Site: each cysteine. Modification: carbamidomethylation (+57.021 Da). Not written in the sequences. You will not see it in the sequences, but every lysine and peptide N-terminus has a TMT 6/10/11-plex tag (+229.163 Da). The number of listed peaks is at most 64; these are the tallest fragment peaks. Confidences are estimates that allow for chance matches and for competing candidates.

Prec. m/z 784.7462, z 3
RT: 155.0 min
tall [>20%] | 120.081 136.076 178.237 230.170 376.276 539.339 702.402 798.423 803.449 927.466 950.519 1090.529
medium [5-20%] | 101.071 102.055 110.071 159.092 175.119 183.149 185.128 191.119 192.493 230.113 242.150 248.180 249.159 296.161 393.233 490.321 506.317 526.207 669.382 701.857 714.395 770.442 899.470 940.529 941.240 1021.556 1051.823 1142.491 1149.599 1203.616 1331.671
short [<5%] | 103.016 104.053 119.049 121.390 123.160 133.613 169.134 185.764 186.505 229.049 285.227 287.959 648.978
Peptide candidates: {"YLYEEYLQAFTYYK": "99%"}
Modifications: only the fixed ones | Formula: C110[13C]8H164N18[15N]2O30 | Error: +1.5 ppm | Intensity explained: 73% | Bonds covered: 13 of 13 | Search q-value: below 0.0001 | Protein: ATP binding cassette subfamily D member 3 (ABCD3, A0ABI7Y4W8) | Position in protein: 175-188 | Order not fixed by the main ion series: none
Assignments: 376.276 (y1), 539.339 (y2), 702.402 (y3), 803.449 (y4), 950.519 (y5), 1021.556 (y6), 393.233 (b1), 506.317 (b2), 669.382 (b3), 798.423 (b4), 927.466 (b5), 1090.529 (b6), 1203.616 (b7), 1331.671 (b8), 899.470 (a5), 242.150 (int LQ), 101.071 (Q immonium), 102.055 (E immonium), 120.081 (F immonium), 136.076 (Y immonium), 230.170 (intact tag)

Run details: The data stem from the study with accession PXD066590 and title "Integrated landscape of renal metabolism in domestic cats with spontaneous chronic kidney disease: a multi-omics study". Derived from Felis catus. Experimental condition: material: kidney medulla. The protease used was trypsin. Analysis was carried out on Orbitrap Fusion Lumos.